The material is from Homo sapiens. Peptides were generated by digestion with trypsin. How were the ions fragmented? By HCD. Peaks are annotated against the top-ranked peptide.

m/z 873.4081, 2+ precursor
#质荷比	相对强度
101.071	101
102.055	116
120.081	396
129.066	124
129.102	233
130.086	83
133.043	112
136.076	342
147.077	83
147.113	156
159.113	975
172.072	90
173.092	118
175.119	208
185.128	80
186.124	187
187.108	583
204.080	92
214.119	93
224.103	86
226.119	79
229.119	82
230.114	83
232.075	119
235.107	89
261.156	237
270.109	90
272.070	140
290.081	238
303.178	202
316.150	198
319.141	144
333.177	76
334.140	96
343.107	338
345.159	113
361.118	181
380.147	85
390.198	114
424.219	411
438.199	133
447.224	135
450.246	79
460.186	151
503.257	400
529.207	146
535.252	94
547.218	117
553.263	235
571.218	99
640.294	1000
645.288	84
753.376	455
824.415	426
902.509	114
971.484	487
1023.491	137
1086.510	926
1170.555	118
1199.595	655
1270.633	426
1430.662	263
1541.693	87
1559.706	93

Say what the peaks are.
y1 +K (147.113); y2 +N (261.156); y3 +Y (424.219); y4 +E (553.263); y5 +S (640.294); y6 +I (753.376); y7 +A (824.415); y8 +F (971.484); y9 +D (1086.510); y10 +L (1199.595); y11 +A (1270.633); y12 +C(+57.02) (1430.662); y13 +Q(+0.98) (1559.706); b2 +SV (187.108); b3 +Q(+0.98) (316.150); b5 +C(+57.02)A (547.218); y1-H2O (129.102); y1-NH3 (130.086); y4-H2O (535.252); y13-H2O (1541.693); b5-H2O (529.207); a2 (159.113); int(AL) (185.128); int(C(+57.02)A-CO) (204.080); int(VQ(+0.98)) (229.119); int(C(+57.02)A) (232.075); int(Q(+0.98)C(+57.02)) (290.081); int(DFA) (334.140); int(C(+57.02)AL) (345.159); int(Q(+0.98)C(+57.02)A) (361.118); int(SEY) (380.147); int(ALDF) (447.224); int(VQ(+0.98)C(+57.02)A) (460.186); immonium E (102.055); immonium F (120.081); immonium C(cam) (133.043); immonium Y (136.076)

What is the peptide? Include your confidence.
{"SVQ(+0.98)C(+57.02)ALDFAISEYNK": 0.99}

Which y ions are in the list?
y1, y2, y3, y4, y5, y6, y7, y8, y9, y10, y11, y12 and y13.

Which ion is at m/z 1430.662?
m/z 1430.662 is y12: the last 12 residues (CALDFAISEYNK), charge 1+.